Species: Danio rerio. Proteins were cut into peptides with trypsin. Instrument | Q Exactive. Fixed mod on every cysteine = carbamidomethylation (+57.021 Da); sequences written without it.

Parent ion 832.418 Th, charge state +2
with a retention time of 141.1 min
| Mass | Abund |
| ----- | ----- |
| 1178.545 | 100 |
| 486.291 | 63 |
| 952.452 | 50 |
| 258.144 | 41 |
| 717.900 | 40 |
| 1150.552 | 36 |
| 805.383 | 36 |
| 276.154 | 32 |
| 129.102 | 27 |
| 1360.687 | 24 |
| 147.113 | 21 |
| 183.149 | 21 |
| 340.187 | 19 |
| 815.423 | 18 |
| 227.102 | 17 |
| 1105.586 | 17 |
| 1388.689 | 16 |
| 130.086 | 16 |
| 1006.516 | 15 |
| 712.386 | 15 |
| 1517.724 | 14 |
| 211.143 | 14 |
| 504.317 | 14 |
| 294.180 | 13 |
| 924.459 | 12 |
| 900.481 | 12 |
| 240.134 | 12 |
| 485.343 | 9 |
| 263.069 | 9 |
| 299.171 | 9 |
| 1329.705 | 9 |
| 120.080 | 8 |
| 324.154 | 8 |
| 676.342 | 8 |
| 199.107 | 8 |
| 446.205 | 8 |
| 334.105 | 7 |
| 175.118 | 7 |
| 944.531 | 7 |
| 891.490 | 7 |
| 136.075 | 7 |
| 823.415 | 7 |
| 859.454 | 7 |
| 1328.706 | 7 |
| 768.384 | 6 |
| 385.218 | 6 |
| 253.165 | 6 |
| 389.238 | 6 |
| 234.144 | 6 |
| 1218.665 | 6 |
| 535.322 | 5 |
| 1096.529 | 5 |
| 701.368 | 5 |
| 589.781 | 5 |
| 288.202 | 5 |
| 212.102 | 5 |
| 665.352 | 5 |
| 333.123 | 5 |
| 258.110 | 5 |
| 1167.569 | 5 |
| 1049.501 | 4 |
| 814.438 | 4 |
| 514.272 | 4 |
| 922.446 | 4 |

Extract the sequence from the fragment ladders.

Precursor: m/z 832.418; charge: 2+; neutral mass: 1662.821 Da.

The y-ion series, read from the C-terminus, with a start of 19.018 (water plus a proton):
y1 147.113: +128.095 = K
y2 276.154: +129.041 = E
y3 389.238: +113.084 = L/I
y4 486.291: +97.053 = P
y6 712.386: +226.095 = a gap, perhaps E + P
y7 859.454: +147.068 = F
Beyond the last y ion, up to the whole peptide (MH+): 804.37 = a gap, left open

The b ladder begins at 1.007 (a proton) and is read from the N-terminus:
b ion 385.218: +384.211 = a gap, left open
b ion 676.342: +291.124 = a gap, perhaps Q + Y
b ion 805.383: +129.041 = E
b ion 952.452: +147.069 = F
b ion 1049.501: +97.049 = P
b ion 1178.545: +129.044 = E
b ion 1388.689: +210.144 = a gap, perhaps L/I + P
b ion 1517.724: +129.035 = E
From the final b ion to the whole peptide (MH+ minus water): 128.09 = K

That gives [gap 384.211][gap 291.124]EFPEPLEK; these steps do not settle the rest. Mass does not tell L from I, so L stands for either.

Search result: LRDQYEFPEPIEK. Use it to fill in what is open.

384.211 = LRD (calculated 384.212)
291.124 = QY (calculated 291.122)
Peptide mass: 1662.825 Da (calculated).

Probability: 99%
Peak annotations: 120.08 Imm-F | 129.10 y1-H2O | 130.09 y1-NH3 | 136.08 Imm-Y | 147.11 y1 | 183.15 internal PI-CO | 199.11 internal PE-CO | 211.14 internal PI | 227.10 internal PE | 253.17 b2-NH3 | 258.14 y2-H2O | 276.15 y2 | 324.15 internal PEP | 340.19 internal EPI | 385.22 b3 | 389.24 y3 | 486.29 y4 | 589.78 b9^2+ | 676.34 b5 | 712.39 y6 | 805.38 b6 | 823.42 parent-H2O^2+ | 859.45 y7 | 924.46 a7 | 952.45 b7 | 1049.50 b8 | 1150.55 a9 | 1178.55 b9 | 1360.69 a11 | 1388.69 b11 | 1517.72 b12